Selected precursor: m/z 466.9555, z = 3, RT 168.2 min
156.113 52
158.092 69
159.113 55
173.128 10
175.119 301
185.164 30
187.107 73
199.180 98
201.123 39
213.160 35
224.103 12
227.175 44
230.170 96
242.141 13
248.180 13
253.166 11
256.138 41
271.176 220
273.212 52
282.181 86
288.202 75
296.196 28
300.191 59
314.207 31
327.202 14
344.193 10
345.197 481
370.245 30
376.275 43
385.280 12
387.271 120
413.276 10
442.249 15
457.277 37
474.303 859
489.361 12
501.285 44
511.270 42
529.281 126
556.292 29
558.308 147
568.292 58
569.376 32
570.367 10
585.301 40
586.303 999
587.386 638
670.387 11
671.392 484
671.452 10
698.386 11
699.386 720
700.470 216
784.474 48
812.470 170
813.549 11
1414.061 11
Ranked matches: {"(tmt)-DPSGLLISVIR": "99%"}
Modified residues: a TMT 6/10/11-plex tag on the N-terminus
Elemental formula: C60[13C]4H112N15[15N]O18
Calculated monoisotopic mass: 1397.8445 Da
Precursor error: +0.1 ppm
Intensity explained: 94%
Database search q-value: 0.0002
Protein's organism: Homo sapiens
Measured neutral mass: 1397.845 Da
What each peak is:
158.092,y(1)-NH3
159.113,int(SV-CO)
173.128,int(IS-CO)
175.119,y(1)
185.164,int(VI-CO)
187.107,int(SV)
199.180,int(LL-CO)
201.123,int(IS)
213.160,int(VI)
227.175,int(LL)
230.170,intact tag
271.176,y(2)-NH3
282.181,int(ISV-H2O)
288.202,y(2)
296.196,int(LIS-H2O)
300.191,int(ISV)
314.207,int(LIS)
345.197,b(1)
370.245,y(3)-NH3
387.271,y(3)
413.276,int(LISV)
442.249,b(2)
457.277,y(4)-NH3
474.303,y(4)
501.285,a(3)
511.270,b(3)-H2O
529.281,b(3)
558.308,a(4)
568.292,b(4)-H2O
569.376,y(5)-H2O
586.303,b(4)
587.386,y(5)
671.392,a(5)
699.386,b(5)
700.470,y(6)
784.474,a(6)
812.470,b(6)
813.549,y(7)

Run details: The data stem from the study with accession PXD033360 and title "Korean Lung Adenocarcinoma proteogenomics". organism=Homo sapiens. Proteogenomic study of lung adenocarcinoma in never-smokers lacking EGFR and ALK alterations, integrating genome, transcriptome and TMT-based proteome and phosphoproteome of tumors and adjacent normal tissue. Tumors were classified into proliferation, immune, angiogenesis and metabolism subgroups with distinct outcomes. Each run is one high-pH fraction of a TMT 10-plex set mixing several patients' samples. Proteolytic enzyme: trypsin. The peptide ions were fragmented by HCD; the mass spectrometer was Q Exactive.